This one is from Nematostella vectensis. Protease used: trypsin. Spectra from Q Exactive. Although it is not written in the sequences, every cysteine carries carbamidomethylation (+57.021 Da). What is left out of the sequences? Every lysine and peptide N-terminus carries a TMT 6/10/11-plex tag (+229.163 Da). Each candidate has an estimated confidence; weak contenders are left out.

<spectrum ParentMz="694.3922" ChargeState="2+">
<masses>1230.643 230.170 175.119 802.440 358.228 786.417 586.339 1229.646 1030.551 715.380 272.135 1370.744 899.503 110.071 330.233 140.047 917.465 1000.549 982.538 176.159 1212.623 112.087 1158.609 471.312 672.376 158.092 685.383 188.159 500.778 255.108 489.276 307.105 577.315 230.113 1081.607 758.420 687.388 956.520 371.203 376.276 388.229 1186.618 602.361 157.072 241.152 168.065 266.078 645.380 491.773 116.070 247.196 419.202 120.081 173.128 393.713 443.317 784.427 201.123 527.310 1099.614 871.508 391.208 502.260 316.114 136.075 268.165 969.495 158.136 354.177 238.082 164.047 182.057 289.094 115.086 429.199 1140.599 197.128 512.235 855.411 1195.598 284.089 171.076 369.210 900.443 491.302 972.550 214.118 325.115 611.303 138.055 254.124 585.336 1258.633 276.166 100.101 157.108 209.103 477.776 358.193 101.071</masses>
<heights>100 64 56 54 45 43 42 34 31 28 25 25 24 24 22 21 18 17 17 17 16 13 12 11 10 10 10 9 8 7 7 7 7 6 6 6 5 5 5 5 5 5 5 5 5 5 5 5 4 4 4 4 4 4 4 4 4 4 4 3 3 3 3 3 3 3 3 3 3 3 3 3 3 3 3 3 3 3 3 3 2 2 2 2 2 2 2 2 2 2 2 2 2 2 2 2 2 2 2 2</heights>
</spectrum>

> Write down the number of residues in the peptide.
10 residues long.

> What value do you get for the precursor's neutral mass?
That works out to 1386.770 Da: (m/z − 1.00728) × 2.

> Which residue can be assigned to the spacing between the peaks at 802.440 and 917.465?
The gap amounts to 115.025; the matching residue is aspartate (D) at residue mass 115.027.

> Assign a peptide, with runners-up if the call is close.
QLDEALTVNR
Reliability: confident, 99%
Alternatives: none

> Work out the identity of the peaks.
immonium Q at 101.07, immonium R-NH3 at 112.09, y1-H2O at 157.11, y1-NH3 at 158.09, TV-CO internal at 173.13, y1 at 175.12, TV internal at 201.12, VN internal at 214.12, tag ion at 230.17, y2-NH3 at 272.14, DEA internal at 316.11, a1 at 330.23, b1 at 358.23, y3-NH3 at 371.20, y3 at 388.23, LDEA internal at 429.20, a2 at 443.32, b2 at 471.31, y4 at 489.28, y5-NH3 at 585.34, b3 at 586.34, y5 at 602.36, precursor-H2O 2+ at 685.38, a4 at 687.39, b4 at 715.38, a5 at 758.42, y7-H2O at 784.43, b5 at 786.42, y7 at 802.44, a6 at 871.51, b6 at 899.50, y8-NH3 at 900.44, y8 at 917.47, a7 at 972.55, b7-H2O at 982.54, b7 at 1000.55, y9 at 1030.55, b8-H2O at 1081.61, b8 at 1099.61